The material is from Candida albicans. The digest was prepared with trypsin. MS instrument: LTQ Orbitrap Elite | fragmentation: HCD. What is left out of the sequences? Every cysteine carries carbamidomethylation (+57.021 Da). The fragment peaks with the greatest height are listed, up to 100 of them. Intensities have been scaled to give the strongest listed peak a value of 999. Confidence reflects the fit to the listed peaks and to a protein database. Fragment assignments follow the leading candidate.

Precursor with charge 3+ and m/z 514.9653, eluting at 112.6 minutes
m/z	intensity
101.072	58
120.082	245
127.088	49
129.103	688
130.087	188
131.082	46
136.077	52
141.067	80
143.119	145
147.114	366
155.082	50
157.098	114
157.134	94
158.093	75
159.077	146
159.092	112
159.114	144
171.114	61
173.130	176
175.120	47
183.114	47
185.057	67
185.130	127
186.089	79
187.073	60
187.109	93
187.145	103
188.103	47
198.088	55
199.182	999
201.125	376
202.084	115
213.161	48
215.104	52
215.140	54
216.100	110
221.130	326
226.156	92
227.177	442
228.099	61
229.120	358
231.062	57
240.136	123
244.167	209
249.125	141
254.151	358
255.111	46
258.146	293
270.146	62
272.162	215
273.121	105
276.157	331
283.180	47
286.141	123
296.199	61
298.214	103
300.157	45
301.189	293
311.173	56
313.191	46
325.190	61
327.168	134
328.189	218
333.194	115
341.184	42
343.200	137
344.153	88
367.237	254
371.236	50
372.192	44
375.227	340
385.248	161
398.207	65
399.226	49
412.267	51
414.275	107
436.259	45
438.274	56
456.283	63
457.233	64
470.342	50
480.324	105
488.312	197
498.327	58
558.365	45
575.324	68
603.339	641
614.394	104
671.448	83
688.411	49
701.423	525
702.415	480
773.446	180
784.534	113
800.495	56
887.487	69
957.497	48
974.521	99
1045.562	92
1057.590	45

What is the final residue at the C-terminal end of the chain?
Lysine, K.

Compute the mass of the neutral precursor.
M = (m/z − 1.00728) × 3 = 1541.874 Da.

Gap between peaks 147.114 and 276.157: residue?
Spacing 129.043 -> glutamate (E), residue mass 129.043.

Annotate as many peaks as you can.
- 147.114: y1 +K
- 276.157: y2 +E
- 375.227: y3 +V
- 488.312: y4 +I
- 603.339: y5 +D
- 773.446: y7 +AV
- 887.487: y8 +N
- 974.521: y9 +S
- 1045.562: y10 +A
- 227.177: b2 +LI
- 298.214: b3 +A
- 385.248: b4 +S
- 498.327: b5 +I
- 129.103: y1-H2O
- 130.087: y1-NH3
- 258.146: y2-H2O
- 957.497: y9-NH3
- 367.237: b4-H2O
- 480.324: b5-H2O
- 199.182: a2
- 254.151: internal IAS-H2O
- 255.111: internal ASN-H2O
- 272.162: internal IAS
- 273.121: internal ASN
- 286.141: internal AVD
- 328.189: internal VDI
- 343.200: internal ASIA
- 399.226: internal AVDI
- 457.233: internal DIVE

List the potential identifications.
LIASIASNAVDIVEK, 0.99
Likely co-fragmented peptide: GVNTLADAVSVTLGPK (3+), giving b2 157.098, y2 244.167, y3 301.189, b4 372.192, y4 414.275, y6 614.394, y7 701.423, y8 800.495, y11 1057.590